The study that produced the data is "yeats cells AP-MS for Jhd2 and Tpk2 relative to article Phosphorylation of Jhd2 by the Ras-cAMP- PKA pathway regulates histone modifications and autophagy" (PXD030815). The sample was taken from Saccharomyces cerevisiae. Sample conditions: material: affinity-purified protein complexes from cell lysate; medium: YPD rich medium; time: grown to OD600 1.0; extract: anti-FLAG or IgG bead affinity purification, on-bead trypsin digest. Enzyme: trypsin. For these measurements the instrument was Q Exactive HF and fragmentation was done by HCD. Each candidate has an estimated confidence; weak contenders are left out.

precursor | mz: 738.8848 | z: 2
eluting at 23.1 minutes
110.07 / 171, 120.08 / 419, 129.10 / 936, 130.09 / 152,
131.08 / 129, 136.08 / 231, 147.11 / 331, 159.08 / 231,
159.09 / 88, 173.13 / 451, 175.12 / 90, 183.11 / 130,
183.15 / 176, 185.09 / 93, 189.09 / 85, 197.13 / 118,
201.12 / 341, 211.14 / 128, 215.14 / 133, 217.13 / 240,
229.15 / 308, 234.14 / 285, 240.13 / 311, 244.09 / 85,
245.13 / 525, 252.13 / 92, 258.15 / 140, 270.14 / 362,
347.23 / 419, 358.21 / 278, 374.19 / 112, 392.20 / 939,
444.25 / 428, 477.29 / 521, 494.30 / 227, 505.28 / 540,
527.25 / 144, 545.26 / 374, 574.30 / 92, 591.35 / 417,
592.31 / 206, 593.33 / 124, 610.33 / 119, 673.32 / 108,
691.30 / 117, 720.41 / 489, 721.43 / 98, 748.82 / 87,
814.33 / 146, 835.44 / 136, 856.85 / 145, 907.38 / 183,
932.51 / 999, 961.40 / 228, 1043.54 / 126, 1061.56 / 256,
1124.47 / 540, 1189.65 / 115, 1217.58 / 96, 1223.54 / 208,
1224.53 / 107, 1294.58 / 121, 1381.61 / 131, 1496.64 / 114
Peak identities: y1 +K 147.11; y5 593.33; y8 +PEI 932.51; y9 +E 1061.56; y10 +K 1189.65; b2 +SA 159.08; b5 +EKE 545.26; b11 1217.58; y1-H2O 129.10; y1-NH3 130.09; y9-H2O 1043.54; b5-H2O 527.25; a2 131.08; int(PEIFDA) 673.32; Imm-F 120.08
Best hit: SAEKEPEIFDAIK
Chance of being right: 0.99
Mods: none | Molecular formula: C66H105N15O23 | Calculated mass: 1475.7508 Da | Precursor error: +2.9 ppm | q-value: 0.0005 | Source protein: Phosphoenolpyruvate carboxykinase (ATP) (PCK1, P10963) | Position in protein: 295-307 | Specificity: one end was not made by the enzyme | Residues whose order the peaks leave open: S1-A2, P6-I8, F9-A11